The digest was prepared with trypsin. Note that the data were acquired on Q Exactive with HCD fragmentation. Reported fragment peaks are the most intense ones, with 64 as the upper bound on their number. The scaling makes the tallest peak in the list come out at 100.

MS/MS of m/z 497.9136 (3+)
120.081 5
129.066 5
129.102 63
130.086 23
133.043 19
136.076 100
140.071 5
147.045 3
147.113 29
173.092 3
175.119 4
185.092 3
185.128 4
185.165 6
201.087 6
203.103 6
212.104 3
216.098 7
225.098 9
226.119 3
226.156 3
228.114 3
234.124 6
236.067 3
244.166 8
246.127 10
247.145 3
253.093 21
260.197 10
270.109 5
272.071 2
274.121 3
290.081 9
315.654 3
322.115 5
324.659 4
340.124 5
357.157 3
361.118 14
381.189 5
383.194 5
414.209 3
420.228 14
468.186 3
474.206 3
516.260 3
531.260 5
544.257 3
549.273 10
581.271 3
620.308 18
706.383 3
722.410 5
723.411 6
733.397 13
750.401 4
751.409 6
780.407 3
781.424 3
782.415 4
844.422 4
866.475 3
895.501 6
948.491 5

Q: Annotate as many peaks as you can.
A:
ion	m/z
y1	147.113
y2	260.197
y3	420.228
y4	549.273
y5	620.308
y6	733.397
y8	948.491
b4	544.257
y1-H2O	129.102
y1-NH3	130.086
y4-H2O	531.260
y7-NH3	844.422
a4	516.260
internal AE-CO	173.092
internal LA	185.128
internal AE	201.087
internal SQ	216.098
internal HS	225.098
internal C(+57.02)I-CO	246.127
internal DH	253.093
internal EC(+57.02)-H2O	272.071
internal C(+57.02)I	274.121
internal EC(+57.02)	290.081
internal DHS-H2O	322.115
internal DHS	340.124
internal AEC(+57.02)	361.118
internal KDH	381.189
internal DHSQ	468.186
internal LAEC(+57.02)	474.206
imm(C(cam))	133.043
imm(Y)	136.076

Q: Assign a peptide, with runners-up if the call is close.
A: YKDHSQLAEC(+57.02)IK
How sure: 0.99
Runners-up: none in contention

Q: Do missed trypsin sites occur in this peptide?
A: Cleavage did not occur after K2; the total is 1.

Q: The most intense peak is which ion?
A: Assignment for m/z 136.076: imm(Y), i.e. the immonium ion of tyrosine.

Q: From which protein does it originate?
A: Transcription elongation factor GreA (greA, Q73J81), residues 270 to 281.

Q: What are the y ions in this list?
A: y1, y2, y3, y4, y5, y6 and y8.